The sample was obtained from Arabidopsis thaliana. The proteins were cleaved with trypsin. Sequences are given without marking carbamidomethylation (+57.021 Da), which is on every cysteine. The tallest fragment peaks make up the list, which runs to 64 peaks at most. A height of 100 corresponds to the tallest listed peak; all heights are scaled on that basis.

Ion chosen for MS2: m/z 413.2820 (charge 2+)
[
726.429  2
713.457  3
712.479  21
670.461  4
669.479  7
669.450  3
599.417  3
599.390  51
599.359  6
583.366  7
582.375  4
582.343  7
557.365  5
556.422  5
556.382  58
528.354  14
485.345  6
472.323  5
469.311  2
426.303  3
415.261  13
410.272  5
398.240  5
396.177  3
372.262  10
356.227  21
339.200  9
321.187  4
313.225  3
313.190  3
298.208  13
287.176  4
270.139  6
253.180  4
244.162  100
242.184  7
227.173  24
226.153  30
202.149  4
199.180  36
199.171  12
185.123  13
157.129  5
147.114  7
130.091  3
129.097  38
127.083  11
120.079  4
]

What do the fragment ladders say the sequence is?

The precursor at m/z 413.2820, charge 2+, has a neutral mass of 824.549 Da.

With water plus a proton (19.018) as the starting point, the y ladder from the C-terminus reads:
y1 147.114: +128.096 = K
y2 244.162: +97.048 = P
y3 372.262: +128.100 = K
y4 485.345: +113.083 = L/I
y5 599.390: +114.045 = N
y6 712.479: +113.089 = L/I
Between the last y ion and the whole peptide (MH+): 113.08 = L/I

The peptide in the match is LINIKPK, at 824.548 Da by calculation. These steps cannot tell L from I.

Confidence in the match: 99%
Matched peaks:
147.114,y1
244.162,y2
372.262,y3
485.345,y4
599.390,y5
712.479,y6
227.173,b2
199.180,a2
313.225,a3